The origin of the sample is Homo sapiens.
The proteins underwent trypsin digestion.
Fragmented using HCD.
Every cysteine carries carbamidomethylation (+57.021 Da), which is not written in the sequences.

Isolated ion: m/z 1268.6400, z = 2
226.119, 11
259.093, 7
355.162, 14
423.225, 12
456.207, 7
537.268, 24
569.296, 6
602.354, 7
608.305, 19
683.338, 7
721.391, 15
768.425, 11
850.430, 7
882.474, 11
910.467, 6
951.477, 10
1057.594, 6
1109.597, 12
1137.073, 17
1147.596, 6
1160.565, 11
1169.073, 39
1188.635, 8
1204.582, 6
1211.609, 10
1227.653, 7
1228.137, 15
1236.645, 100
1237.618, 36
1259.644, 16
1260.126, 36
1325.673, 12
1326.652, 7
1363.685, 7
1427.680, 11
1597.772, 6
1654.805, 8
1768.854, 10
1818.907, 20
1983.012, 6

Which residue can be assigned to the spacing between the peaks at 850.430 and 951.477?
They sit 101.047 apart, and that matches threonine (T) (residue mass 101.048).

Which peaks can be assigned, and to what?
mz,ion
423.225,y3 +FEK
537.268,y4 +N
608.305,y5 +A
721.391,y6 +L
850.430,y7 +E
951.477,y8 +T
1211.609,y10 +M[Oxidation]L
1427.680,y12 +TD
1597.772,y14 +GI
1654.805,y15 +G
1768.854,y16 +N
1983.012,y18 +TL
1169.073,y21^2 +PQE
1204.582,y22^2 +A
768.425,b7
882.474,b8 +N
1109.597,b11 +GGI
1325.673,b13 +TD
1147.596,y10-CH4SO
1363.685,y12-CH4SO
1137.073,y21-CH4SO^2
1160.565,y21-NH3^2
1236.645,prec-CH4SO^2
1259.644,prec-H2O^2
1260.126,prec-NH3^2
226.119,int. PQ
355.162,int. PQE
456.207,int. PQET
569.296,int. PQETL
683.338,int. PQETLN

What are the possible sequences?
KAPQETLNGGITDM[Oxidation]LTELANFEK [99%]